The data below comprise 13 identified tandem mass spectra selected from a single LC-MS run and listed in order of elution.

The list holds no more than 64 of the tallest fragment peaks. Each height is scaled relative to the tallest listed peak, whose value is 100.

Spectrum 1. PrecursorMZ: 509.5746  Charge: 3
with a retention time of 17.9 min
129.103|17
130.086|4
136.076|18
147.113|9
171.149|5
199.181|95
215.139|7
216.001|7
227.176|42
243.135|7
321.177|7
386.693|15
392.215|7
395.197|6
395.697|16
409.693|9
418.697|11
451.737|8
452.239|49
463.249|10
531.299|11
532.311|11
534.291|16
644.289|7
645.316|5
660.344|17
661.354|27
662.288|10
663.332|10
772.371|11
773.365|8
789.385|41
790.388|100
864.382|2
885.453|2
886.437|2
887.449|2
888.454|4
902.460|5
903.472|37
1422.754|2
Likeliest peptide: EKRDDGYEAAASSK
ID confidence: 90%
Identified fragments:
136.076  Imm-Y
129.103  y1-H2O
534.291  y6
463.249  y5
663.332  y7
147.113  y1
392.215  y4
321.177  y3
645.316  y7-H2O
130.086  y1-NH3
864.382  b7

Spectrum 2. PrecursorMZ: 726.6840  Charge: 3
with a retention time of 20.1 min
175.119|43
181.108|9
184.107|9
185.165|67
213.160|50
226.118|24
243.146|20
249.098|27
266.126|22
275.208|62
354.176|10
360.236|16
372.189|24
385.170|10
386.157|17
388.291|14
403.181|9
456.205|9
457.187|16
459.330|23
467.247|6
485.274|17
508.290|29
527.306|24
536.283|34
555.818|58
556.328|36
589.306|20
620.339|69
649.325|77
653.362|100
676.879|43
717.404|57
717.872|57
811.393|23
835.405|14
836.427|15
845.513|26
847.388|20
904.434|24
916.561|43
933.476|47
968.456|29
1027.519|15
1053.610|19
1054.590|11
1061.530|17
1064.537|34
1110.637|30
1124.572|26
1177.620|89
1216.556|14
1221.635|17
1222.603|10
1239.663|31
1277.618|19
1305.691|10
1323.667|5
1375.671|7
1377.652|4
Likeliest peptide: NKEINSDQSTQGNISSDRGK
ID confidence: 90%
Identified fragments:
649.325  y6
933.476  y9
968.456  y18++
372.189  b3
226.118  b2-NH3
847.388  y16++
243.146  b2
485.274  b4
1061.530  y10
360.236  y3
354.176  b3-H2O
467.247  y9++
1377.652  y13
Likely also present: VLEGHAEKEALKK, charge 2, m/z 726.41; its peaks: b2 213.160, y2 275.208, y3 388.291, y4 459.330, b5 536.283, y7 845.513, y9 1053.610, b10 1064.537, b11 1177.620

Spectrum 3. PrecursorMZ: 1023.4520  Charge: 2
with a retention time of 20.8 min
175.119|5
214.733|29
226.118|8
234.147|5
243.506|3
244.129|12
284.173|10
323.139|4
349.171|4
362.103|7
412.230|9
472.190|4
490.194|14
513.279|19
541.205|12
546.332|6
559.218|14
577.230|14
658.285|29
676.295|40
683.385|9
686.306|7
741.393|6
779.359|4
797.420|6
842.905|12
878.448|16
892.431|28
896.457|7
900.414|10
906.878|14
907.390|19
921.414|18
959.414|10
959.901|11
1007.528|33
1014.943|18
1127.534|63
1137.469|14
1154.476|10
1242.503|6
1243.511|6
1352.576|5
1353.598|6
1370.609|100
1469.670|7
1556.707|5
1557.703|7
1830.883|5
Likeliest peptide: MDDKSVPHEDYRSHDSK
ID confidence: 99%
Identified fragments:
1370.609  y11
676.295  b6
658.285  b6-H2O
892.431  y7
1014.943  parent-NH3++
906.878  b15++
559.218  b5-H2O
577.230  b5
1137.469  b10-NH3
490.194  b4
842.905  y14++
244.129  internal DK
900.414  y15++
1154.476  b10
1557.703  y13 iso1
362.103  b3
1469.670  y12
1353.598  y11-NH3
234.147  y2
1556.707  y13
1352.576  y11-H2O
349.171  y3
472.190  b4-H2O

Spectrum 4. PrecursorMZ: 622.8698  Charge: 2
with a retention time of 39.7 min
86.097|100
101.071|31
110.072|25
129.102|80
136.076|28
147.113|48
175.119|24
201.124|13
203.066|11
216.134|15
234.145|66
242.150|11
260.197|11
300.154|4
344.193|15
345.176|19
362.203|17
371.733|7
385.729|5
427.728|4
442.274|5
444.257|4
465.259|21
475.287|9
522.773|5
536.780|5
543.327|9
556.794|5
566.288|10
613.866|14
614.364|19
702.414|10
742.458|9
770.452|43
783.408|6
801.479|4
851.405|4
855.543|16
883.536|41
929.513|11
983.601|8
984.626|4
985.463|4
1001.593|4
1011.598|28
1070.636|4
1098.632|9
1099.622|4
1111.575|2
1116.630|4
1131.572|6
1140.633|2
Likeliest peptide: SRSIVGGLLQSK
ID confidence: 99%
Identified fragments:
86.097  Imm-L/I
129.102  y1-H2O
234.145  y2
147.113  y1
770.452  b8
883.536  b9
101.071  Imm-Q
1011.598  b10
614.364  parent-NH3++
345.176  y3-NH3
362.203  y3
855.543  a9
344.193  y3-H2O
216.134  y2-H2O
613.866  parent-H2O++
201.124  internal SI
242.150  internal LQ
702.414  y7
742.458  a8
1098.632  b11
543.327  b5
475.287  y4
983.601  a10
385.729  b8++
442.274  b9++
444.257  b4
1070.636  a11
801.479  y8
1001.593  y10

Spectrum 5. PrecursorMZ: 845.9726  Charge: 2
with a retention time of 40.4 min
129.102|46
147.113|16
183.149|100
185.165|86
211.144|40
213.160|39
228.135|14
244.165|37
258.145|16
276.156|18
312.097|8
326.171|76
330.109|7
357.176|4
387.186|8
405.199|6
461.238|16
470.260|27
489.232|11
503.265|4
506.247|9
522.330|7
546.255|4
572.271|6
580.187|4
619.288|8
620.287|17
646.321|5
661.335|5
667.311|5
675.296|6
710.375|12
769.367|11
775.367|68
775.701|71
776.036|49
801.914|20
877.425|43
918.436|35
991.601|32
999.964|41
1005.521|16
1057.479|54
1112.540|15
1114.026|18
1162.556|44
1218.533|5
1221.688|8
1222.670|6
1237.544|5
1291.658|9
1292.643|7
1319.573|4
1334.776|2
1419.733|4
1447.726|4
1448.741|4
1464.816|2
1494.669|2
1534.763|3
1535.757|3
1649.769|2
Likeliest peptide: VQESQKPPTLIPEPK
ID confidence: 99%
Identified fragments:
129.102  y1-H2O
877.425  b8-NH3
244.165  y2
991.601  y9
470.260  y4
147.113  y1
228.135  b2
1221.688  b11
572.271  b5
357.176  b3
1334.776  y12
Likely also present: LVPLDYGEDDKNATKGTVNTEEK, charge 3, m/z 846.08; its peaks: b2 213.160, y2 276.156, y3 405.199, y4 506.247, y5 620.287, y9 1005.521, y12 1291.658

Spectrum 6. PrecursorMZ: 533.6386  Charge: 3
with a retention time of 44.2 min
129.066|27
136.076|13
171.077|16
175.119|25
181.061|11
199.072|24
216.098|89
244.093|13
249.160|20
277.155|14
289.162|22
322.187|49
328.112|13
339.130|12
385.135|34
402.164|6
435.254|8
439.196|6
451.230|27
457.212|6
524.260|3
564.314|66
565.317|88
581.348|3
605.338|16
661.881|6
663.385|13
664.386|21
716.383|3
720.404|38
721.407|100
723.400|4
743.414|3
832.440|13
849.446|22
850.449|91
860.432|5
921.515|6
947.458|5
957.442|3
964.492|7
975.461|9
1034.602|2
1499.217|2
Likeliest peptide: LYIPKDLRPVDNR
ID confidence: 90%
Identified fragments:
175.119  y1
289.162  y2
249.160  a2
605.338  y10++
277.155  b2
136.076  Imm-Y
435.254  y7++
661.881  y11++
743.414  y12++
Likely also present: TNEGVIEFR, charge 2, m/z 532.77; its peaks: b2 216.098, y2 322.187, b4 402.164, y3 451.230, y4 564.314, y5 663.385, y6 720.404, y7 849.446

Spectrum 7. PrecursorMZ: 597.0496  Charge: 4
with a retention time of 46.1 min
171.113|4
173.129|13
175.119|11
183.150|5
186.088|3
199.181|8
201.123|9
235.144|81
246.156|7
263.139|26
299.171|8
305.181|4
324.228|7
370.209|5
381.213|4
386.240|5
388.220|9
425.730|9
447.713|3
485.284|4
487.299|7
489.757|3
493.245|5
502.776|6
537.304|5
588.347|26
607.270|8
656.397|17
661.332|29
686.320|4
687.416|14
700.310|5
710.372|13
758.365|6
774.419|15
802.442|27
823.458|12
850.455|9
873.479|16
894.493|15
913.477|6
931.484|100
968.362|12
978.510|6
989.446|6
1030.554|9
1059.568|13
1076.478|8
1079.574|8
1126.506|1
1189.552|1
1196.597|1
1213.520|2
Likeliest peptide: LSSESHHGGSPIHWVLPAGMSAK
ID confidence: 90%
Identified fragments:
661.332  y7
873.479  y9
774.419  y8
173.129  a2
1059.568  y10
201.123  b2
1076.478  b11
493.245  y5
305.181  y3
1189.552  b12
Likely also present: YVEDVTNVVR, charge 2, m/z 597.31; its peaks: y1 175.119, b2 263.139, y4 487.299, y5 588.347, y6 687.416, y7 802.442, y8 931.484, y9 1030.554

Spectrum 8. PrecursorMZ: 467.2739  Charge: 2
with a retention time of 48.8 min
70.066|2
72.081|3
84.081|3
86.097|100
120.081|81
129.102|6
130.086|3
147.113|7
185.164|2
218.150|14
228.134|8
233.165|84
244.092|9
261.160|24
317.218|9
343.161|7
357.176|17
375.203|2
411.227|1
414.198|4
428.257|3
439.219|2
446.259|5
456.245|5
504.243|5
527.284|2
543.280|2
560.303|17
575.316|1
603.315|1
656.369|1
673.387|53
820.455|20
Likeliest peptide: LFLNEVAK
ID confidence: 99%
Identified fragments:
86.097  Imm-L/I
233.165  a2
120.081  Imm-F
673.387  y6
261.160  b2
820.455  y7
560.303  y5
357.176  internal LNE
218.150  y2
317.218  y3
244.092  internal NE
228.134  internal LN
343.161  internal NEV
147.113  y1
129.102  y1-H2O
456.245  internal LNEV
504.243  internal FLNE
446.259  y4
414.198  internal NEVA
72.081  Imm-V
130.086  y1-NH3
84.081  Imm-K-NH3
543.280  y5-NH3
375.203  internal FLN

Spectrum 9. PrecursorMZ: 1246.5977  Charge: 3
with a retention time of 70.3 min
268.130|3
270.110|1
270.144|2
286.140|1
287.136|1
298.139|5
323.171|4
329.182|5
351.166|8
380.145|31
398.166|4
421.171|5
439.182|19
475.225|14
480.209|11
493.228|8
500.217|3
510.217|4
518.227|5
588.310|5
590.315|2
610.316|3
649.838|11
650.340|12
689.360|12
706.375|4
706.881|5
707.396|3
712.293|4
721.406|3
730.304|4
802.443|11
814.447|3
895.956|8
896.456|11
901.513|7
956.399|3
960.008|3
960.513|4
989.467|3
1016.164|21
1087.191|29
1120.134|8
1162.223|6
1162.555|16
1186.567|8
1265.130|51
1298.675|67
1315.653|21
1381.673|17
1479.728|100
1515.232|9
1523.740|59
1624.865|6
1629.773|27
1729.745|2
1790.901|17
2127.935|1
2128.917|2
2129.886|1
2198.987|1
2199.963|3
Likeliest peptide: (pyro)-QAAPEPDPSTMTPQEQQQYWYRQHLLSLQQR
ID confidence: 90%
Identified fragments:
1523.740  y24++
1265.130  y19++
1629.773  y26++
1315.653  y20++
439.182  internal PEPD
1162.555  y28+++ iso1
480.209  b5
1515.232  y24-NH3++
351.166  b4
1162.223  y28+++
298.139  internal APE
518.227  internal PSTMT
329.182  internal SLQ
960.513  y14++ iso1
323.171  a4
814.447  y12++
721.406  y11++
960.008  y14++
268.130  internal PST-H2O
286.140  internal PST

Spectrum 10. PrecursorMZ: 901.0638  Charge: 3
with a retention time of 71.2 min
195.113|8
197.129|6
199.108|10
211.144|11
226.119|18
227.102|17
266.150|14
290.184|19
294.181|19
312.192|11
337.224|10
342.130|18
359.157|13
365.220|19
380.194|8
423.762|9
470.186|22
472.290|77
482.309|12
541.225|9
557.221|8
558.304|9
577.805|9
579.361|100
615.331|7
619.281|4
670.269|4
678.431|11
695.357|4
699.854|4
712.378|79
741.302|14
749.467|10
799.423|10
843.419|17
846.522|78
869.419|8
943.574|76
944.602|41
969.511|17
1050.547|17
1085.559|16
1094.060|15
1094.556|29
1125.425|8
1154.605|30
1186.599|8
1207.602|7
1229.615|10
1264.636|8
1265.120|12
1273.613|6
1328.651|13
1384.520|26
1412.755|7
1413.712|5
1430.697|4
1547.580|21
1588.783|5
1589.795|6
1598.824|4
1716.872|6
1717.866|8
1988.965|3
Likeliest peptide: KMTEEFDEDSGDYPLTMPGPQWK
ID confidence: 90%
Identified fragments:
712.378  y6
1154.605  y10
1384.520  b12
1547.580  b13
843.419  y7
577.805  y10++
558.304  y4
615.331  y5
695.357  y6-NH3
619.281  b5
Likely also present: AKPQAEDEAPPRPPLPELYSPEDQPPAVPPLPR, charge 4, m/z 900.47; its peaks: y4 482.309, y5 579.361, y6 678.431, y7 749.467, y8 846.522, y9 943.574, y13 1412.755

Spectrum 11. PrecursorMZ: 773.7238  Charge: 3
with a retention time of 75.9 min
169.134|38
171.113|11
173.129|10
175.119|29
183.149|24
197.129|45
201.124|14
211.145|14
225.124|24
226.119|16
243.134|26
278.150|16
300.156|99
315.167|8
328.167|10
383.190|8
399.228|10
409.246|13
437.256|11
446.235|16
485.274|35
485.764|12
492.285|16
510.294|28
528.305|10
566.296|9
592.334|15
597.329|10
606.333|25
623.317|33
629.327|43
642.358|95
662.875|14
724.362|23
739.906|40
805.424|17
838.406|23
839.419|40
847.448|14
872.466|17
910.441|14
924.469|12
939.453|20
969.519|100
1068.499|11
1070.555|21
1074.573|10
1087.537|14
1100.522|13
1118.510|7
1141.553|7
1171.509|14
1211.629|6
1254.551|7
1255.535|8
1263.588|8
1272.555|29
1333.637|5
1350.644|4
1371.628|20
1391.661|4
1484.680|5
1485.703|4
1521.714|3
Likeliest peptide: ESSYSSLSPPTLTPVMPVNAGGK
ID confidence: 90%
Identified fragments:
969.519  y10
642.358  y7
739.906  y15++
510.294  internal PPTLT
872.466  y9
446.235  y5
592.334  y12++
409.246  internal PPTL
328.167  internal PVM
383.190  internal SPPT
315.167  y4-NH3
1118.510  b11-H2O
1350.644  b13

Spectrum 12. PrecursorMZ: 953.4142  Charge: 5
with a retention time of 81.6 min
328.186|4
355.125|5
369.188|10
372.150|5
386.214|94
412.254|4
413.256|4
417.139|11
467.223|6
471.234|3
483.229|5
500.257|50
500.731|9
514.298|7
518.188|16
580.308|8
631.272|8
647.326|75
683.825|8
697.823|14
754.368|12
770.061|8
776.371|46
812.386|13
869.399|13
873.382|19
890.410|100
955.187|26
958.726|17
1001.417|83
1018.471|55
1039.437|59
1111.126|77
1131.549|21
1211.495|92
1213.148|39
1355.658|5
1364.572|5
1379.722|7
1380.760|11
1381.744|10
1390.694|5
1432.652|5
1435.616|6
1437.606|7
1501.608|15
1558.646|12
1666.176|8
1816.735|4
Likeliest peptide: (ac)-SLSHLYRDGEGHLDDDDDDERENFEITDWDLQNEFNPNR
ID confidence: 90%
Identified fragments:
890.410  y7
386.214  y3
1211.495  b30+++
1001.417  b25+++
1111.126  b28+++
647.326  y5
1018.471  y8
500.257  y4
776.371  y6
1131.549  y9
873.382  y7-NH3
518.188  internal TDWD
1501.608  b25++
697.823  b12++
869.399  b15++
754.368  b13++
417.139  internal DWD
369.188  y3-NH3
500.731  y8-H2O++
580.308  b5
1666.176  b28++
467.223  b4
372.150  internal QNE
483.229  y4-NH3
1432.652  y11
1816.735  b30++

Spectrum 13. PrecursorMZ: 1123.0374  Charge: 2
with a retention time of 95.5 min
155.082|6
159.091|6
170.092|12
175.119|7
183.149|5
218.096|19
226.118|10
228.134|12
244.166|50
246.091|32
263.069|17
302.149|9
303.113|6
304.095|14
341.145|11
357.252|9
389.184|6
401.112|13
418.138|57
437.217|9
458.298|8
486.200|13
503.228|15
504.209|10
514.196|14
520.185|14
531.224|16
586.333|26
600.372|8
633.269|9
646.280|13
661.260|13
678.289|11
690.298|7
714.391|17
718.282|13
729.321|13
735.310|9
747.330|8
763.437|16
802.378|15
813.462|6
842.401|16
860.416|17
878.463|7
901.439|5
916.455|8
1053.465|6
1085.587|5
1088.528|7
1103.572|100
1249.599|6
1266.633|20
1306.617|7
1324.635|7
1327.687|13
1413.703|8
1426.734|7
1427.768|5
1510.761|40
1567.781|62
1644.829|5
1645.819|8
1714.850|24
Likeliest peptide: NMGDLFGPFYPQDYAATLPK
ID confidence: 99%
Identified fragments:
1103.572  y10
1567.781  y14
418.138  b4
244.166  y2
1510.761  y13
246.091  b2
1714.850  y15
1266.633  y11
218.096  a2
531.224  b5
763.437  y7
503.228  a5
304.095  internal MGD
514.196  b5-NH3
401.112  b4-NH3
718.282  b7-NH3
661.260  b6-NH3
646.280  internal PQDYAA
341.145  internal PQD
678.289  b6
504.209  internal YPQD
226.118  internal PQ
302.149  internal FGP
735.310  b7
357.252  y3
458.298  y4
600.372  y6
1413.703  y12
878.463  y8
155.082  internal GP
303.113  b3
389.184  internal YPQ

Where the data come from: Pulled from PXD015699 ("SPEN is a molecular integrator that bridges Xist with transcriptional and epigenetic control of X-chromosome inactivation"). Species of origin: Mus musculus. The sample: material: nuclear extract; extract: GFP-trap immunoprecipitate. The proteins were cleaved with trypsin. Data were collected with HCD fragmentation on Q Exactive HF-X.